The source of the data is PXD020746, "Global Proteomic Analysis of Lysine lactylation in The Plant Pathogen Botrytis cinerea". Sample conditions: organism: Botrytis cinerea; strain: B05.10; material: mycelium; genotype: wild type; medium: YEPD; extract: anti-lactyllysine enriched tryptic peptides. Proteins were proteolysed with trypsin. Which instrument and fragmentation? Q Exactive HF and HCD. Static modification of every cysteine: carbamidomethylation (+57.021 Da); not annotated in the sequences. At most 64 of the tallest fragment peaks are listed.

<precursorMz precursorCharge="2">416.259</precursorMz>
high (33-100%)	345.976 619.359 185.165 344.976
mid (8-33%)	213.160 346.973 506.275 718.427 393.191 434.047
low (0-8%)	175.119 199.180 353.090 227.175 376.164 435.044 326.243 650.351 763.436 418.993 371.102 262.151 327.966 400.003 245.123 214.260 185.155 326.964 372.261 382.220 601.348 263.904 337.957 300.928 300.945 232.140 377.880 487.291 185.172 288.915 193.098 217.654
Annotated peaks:
- 175.119: y1
- 185.165: a2
- 199.180: internal LL-28
- 213.160: b2
- 227.175: internal LL
- 245.123: y2-17
- 262.151: y2
- 326.243: b3
- 376.164: y3-17
- 393.191: y3
- 506.275: y4
- 601.348: y5-18
- 619.359: y5
- 718.427: y6
Possible identities:
* IVLLMSR: 50%
* LVLLMSR: 50%
Neutral mass: 830.503 Da